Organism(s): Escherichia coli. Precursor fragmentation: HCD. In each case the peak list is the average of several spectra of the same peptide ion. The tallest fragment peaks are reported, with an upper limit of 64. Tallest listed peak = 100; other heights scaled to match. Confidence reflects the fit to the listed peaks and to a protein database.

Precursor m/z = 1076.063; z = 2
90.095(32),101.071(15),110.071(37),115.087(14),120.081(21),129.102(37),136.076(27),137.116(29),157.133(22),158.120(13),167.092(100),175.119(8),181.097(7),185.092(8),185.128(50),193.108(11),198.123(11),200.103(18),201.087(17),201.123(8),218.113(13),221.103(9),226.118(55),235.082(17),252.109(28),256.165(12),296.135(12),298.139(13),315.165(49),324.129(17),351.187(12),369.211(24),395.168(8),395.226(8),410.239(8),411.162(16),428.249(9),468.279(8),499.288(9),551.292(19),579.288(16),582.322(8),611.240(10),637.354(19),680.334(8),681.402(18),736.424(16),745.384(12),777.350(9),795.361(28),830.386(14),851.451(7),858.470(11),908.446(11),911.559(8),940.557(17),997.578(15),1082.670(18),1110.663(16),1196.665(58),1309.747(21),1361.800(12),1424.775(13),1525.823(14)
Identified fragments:
185.128: b2
110.071: H immonium
795.361: b7
136.076: Y immonium
157.133: a2
551.292: a5
579.288: b5
101.071: Q immonium
256.165: b3
908.446: b8
777.350: b7-H2O
680.334: b6
Proposed peptides: {"AIAEH(cam)TDLPQILYNVPSR(cam)": "medium, 75%", "AIAE(cam)HTDLPQILYNVPSR(cam)": "very low, 10%"}
The doubt is over which residue is modified.
From protein: 4-hydroxy-tetrahydrodipicolinate synthase (dapA, P0A6L2) | Position in protein: 121-138